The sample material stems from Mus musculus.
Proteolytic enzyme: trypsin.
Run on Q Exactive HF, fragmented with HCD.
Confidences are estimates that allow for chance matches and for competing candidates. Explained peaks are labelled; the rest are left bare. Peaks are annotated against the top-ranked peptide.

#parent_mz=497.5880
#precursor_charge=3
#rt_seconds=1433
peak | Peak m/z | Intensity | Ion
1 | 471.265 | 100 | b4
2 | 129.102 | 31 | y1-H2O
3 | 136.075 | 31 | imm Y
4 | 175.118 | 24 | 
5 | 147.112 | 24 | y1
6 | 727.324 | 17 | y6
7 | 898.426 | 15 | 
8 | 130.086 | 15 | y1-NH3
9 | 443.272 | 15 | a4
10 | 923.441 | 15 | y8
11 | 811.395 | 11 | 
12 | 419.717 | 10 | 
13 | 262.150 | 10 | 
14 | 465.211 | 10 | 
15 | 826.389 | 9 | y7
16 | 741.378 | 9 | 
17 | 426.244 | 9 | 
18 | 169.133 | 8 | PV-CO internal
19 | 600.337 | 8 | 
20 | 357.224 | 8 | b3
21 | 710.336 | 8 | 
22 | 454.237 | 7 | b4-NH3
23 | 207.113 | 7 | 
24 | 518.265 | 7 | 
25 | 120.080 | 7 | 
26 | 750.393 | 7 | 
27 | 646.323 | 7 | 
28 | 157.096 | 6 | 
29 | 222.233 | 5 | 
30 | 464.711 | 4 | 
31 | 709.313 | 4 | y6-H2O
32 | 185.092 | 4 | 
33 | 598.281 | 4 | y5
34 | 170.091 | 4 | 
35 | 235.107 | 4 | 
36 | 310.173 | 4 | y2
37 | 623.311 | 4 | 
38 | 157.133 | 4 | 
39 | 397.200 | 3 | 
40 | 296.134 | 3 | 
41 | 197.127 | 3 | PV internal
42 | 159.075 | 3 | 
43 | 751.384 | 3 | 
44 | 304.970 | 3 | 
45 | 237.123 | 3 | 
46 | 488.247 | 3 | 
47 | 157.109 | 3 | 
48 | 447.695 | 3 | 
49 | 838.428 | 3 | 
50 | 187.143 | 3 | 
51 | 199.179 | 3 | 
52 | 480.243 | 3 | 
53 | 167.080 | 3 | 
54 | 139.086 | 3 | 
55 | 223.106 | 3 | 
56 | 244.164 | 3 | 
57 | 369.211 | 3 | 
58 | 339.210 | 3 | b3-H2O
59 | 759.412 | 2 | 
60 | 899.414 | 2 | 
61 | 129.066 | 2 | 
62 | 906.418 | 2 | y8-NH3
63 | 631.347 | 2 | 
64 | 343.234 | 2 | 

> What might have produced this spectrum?
RLSNPPVENSSYK - very strong, 99%

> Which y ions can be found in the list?
y1, y2, y5, y6, y7 and y8.

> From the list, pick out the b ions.
b3 and b4.

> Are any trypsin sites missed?
1 found, after R1.

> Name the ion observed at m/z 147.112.
m/z 147.112 represents y1, namely the last residue (K), charge 1+.